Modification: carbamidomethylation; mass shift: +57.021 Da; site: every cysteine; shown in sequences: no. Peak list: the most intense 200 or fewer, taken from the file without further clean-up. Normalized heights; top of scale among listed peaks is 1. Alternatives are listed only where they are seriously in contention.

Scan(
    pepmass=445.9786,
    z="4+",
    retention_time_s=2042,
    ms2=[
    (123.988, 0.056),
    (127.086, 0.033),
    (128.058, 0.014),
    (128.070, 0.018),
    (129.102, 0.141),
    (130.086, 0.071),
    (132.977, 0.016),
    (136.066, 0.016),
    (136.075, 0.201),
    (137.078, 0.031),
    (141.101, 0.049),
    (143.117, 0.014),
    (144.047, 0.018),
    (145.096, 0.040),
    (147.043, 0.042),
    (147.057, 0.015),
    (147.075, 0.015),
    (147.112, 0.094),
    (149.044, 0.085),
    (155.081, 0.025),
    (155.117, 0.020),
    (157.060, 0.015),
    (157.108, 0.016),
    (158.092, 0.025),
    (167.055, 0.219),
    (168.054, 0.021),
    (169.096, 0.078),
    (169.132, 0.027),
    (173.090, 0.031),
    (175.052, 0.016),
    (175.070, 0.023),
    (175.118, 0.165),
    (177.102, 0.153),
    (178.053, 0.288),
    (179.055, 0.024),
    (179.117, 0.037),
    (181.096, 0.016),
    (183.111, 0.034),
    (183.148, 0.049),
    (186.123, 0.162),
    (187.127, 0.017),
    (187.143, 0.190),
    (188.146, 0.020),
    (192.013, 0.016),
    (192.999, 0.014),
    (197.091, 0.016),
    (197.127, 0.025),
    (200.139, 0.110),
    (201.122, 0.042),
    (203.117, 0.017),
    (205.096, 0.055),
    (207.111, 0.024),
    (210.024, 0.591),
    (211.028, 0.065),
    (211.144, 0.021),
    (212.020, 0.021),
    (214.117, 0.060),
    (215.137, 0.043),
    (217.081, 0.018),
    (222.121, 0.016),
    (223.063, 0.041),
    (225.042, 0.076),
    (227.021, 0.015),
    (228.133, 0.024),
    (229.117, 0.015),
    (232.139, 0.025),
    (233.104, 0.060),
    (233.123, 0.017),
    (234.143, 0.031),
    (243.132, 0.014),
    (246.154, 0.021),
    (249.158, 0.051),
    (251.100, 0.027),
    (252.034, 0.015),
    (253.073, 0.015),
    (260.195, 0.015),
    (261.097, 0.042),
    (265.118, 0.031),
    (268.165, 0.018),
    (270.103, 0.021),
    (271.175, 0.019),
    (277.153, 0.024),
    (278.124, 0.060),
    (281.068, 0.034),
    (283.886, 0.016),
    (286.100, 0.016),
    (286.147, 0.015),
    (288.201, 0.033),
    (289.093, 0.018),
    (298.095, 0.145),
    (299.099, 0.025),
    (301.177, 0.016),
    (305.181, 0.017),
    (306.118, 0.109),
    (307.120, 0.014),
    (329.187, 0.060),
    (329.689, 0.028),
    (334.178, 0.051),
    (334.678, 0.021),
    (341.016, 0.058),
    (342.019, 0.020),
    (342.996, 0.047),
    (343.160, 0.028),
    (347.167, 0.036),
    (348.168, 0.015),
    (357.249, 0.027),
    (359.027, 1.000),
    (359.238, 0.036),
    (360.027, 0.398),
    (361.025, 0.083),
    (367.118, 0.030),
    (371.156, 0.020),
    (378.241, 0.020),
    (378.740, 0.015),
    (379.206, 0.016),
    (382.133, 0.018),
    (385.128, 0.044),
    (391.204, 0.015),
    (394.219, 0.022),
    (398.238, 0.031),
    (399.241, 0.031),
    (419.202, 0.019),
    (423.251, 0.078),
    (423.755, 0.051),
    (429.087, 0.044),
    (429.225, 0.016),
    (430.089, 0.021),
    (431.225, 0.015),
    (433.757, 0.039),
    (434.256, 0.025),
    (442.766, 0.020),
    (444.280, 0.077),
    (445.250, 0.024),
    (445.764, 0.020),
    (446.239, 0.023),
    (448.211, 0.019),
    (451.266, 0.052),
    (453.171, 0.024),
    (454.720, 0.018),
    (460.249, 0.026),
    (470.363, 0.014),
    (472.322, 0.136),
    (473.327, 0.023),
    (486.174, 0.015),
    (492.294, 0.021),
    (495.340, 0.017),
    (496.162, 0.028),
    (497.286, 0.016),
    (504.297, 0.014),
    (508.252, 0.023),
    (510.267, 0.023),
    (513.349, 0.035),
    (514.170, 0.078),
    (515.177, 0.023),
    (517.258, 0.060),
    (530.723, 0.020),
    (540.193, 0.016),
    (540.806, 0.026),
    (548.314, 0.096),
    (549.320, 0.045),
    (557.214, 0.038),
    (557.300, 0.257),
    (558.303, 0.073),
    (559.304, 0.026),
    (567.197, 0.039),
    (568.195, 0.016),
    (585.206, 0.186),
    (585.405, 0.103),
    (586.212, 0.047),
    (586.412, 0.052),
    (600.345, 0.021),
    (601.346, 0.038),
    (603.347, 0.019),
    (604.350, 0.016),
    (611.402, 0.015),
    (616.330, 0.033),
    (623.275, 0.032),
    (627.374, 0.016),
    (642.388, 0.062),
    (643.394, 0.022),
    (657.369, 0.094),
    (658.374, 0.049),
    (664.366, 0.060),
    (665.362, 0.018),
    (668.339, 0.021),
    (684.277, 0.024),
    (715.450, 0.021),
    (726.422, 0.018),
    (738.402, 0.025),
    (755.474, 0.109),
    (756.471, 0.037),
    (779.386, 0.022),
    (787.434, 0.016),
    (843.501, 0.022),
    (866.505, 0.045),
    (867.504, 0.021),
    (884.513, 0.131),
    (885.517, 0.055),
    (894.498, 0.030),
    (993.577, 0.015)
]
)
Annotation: 147.112: y1 +K; 260.195: y2 +L; 357.249: y3 +P; 513.349: y4 +R; 642.388: y5 +E; 755.474: y6 +L; 378.241: y6 2+; 884.513: y7 +E; 442.766: y7 2+; 492.294: y8 2+ +V; 423.251: y11 3+ +AVN; 298.095: b2 +CH; 385.128: b3 +S; 514.170: b4 +E; 585.206: b5 +A; 684.277: b6 +V; 129.102: y1-H2O; 130.086: y1-NH3; 495.340: y4-H2O; 866.505: y7-H2O; 433.757: y7-H2O 2+; 540.806: y9-NH3 2+; 367.118: b3-H2O; 496.162: b4-H2O; 567.197: b5-H2O; 270.103: a2; 486.174: a4; 557.214: a5; 299.099: b2 isotope; 378.740: y6 2+ isotope; 434.256: y7-H2O 2+ isotope; 515.177: b4 isotope; 586.212: b5 isotope; 643.394: y5 isotope; 756.471: y6 isotope; 867.504: y7-H2O isotope; 885.517: y7 isotope
Sequence: CHSEAVNVELERPLK 0.99
Modifications: only the fixed ones
Calculated mass: 1779.8938 Da
Share of listed intensity explained: 18%
Cleavages seen: 13 of 14
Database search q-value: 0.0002
Organism: Nitrospira moscoviensis
Precursor neutral mass: 1779.885 Da
Residues whose order the peaks leave open: C1-H2
Further peaks fit a co-eluting peptide: KSNTPALDEFGR/3 at m/z 445.56, with 175.118: y1; 232.139: y2; 379.206: y3; 431.225: b4; 508.252: y4; 623.275: y5

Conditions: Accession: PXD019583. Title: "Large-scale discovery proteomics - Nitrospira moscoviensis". The sample was obtained from Nitrospira moscoviensis. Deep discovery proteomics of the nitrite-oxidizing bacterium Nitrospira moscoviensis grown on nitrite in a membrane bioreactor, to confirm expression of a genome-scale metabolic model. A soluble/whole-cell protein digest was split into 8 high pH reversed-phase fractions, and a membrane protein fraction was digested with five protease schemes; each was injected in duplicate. Sample conditions: run type: fraction series; strain: M-1; genome: NZ_CP011801.1; material: cells; medium: NOB mineral salts medium with nitrite; setting: membrane bioreactor, steady state; extract: soluble protein fraction, high pH reversed-phase fractionated; fraction: high pH fraction 3. Proteolytic enzyme: trypsin. Run on Q Exactive.